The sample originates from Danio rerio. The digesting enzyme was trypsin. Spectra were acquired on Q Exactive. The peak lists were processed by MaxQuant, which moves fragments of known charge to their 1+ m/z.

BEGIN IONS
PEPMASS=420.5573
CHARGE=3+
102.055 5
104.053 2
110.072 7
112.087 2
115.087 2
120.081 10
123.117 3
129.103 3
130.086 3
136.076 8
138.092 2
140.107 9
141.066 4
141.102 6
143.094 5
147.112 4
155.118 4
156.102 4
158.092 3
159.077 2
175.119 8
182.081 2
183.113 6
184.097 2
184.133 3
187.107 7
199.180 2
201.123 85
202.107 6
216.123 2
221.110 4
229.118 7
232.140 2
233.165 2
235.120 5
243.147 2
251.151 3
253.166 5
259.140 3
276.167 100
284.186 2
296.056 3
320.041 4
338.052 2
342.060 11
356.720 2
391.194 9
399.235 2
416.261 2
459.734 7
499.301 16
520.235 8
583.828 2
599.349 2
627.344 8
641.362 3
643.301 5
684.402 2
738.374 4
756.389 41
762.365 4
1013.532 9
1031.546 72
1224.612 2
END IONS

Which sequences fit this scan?
- DLLRELEDTR: confident, 99%

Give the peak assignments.
175.119 (y1 +R); 276.167 (y2 +T); 391.194 (y3 +D); 520.235 (y4 +E); 762.365 (y6 +EL); 459.734 (y7^2 +R); 1031.546 (y8 +L); 229.118 (b2 +DL); 627.344 (b5 +LRE); 158.092 (y1-NH3); 259.140 (y2-NH3); 1013.532 (y8-H2O); 201.123 (a2); 599.349 (a5); 399.235 (internal-LRE); 102.055 (E immonium); 112.087 (R-NH3 immonium)

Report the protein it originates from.
Myosin-9 isoform X1 (myh9b, A0AC58J082), residues 1652 to 1661.